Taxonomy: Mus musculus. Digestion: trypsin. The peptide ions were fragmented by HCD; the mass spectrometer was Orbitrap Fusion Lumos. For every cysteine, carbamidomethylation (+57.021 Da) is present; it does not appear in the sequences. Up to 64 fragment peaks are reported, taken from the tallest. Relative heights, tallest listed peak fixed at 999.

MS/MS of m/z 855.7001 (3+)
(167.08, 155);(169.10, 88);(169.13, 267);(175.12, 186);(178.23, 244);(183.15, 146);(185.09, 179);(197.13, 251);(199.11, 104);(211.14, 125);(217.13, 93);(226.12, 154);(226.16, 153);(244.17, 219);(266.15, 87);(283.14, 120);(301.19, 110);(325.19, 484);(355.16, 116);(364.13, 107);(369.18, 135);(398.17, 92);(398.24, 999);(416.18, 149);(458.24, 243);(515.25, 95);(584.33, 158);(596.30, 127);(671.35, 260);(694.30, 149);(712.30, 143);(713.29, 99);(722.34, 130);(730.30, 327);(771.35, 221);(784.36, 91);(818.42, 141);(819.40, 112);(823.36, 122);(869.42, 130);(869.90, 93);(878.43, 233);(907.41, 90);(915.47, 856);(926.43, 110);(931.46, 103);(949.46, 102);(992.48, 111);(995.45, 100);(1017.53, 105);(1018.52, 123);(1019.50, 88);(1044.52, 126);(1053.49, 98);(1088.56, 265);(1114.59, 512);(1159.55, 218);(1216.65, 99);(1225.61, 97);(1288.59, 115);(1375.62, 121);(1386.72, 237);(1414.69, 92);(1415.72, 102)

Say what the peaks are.
244.17 [y2 +PK] | 301.19 [y3 +G] | 398.24 [y4 +P] | 584.33 [y5 +W] | 671.35 [y6 +S] | 818.42 [y7 +F] | 915.47 [y8 +P] | 458.24 [y8 2+] | 1044.52 [y9 +E] | 1159.55 [y10 +D] | 1288.59 [y11 +E] | 1375.62 [y12 +S] | 416.18 [b4] | 730.30 [b7 +QGE] | 926.43 [b9 +PV] | 226.16 [y2-H2O] | 771.35 [y14-H3PO4 2+] | 869.42 [y16-H3PO4 2+] | 283.14 [b3-H2O] | 712.30 [b7-H2O] | 995.45 [b10-H3PO4] | 167.08 [int PS-H2O] | 169.13 [int PV-CO] | 185.09 [int PS] | 197.13 [int PV] | 364.13 [int PVS(ph)]

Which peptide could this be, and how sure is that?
{"DGKDQGEPVS(ph)PSEDEPFSWPGPK": "98%"}